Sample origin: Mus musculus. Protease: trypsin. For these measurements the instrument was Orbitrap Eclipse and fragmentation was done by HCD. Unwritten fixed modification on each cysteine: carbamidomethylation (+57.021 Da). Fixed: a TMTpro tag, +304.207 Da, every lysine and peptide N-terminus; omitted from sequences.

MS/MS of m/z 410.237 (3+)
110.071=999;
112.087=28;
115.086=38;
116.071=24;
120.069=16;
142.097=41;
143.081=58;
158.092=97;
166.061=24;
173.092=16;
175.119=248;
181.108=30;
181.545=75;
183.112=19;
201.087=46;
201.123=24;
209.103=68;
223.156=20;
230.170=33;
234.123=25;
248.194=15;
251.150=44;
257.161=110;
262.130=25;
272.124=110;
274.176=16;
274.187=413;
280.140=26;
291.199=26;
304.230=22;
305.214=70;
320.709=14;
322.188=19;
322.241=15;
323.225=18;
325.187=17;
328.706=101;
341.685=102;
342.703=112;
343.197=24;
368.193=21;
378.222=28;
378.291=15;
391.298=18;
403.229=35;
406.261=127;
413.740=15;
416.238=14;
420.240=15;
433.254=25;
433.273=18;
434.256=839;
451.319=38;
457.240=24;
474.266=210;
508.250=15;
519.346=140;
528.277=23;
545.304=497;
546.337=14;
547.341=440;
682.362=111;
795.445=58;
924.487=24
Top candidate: ELHAAEVR
Probability: 99%
Mods: only the fixed ones
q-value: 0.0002
Measured neutral mass: 1227.689 Da
Stretches of unproven order: none
Peak annotations: imm(H) (110.071); imm(R-NH3) (112.087); internal AA-CO (115.086); internal AA (143.081); y1-NH3 (158.092); internal AE-CO (173.092); y1 (175.119); internal HA-CO (181.108); internal AE (201.087); internal HA (209.103); internal LH-CO (223.156); internal LH (251.150); y2-NH3 (257.161); internal AAE (272.124); y2 (274.187); internal HAA (280.140); intact tag (305.214); internal LHA (322.188); y6²⁺ (341.685); b3²⁺ (342.703); b4²⁺ (378.222); y3 (403.229); a1 (406.261); b5²⁺ (413.740); b1 (434.256); y4-NH3 (457.240); y4 (474.266); a2 (519.346); y5-NH3 (528.277); y5 (545.304); b2 (547.341); y6 (682.362); y7 (795.445)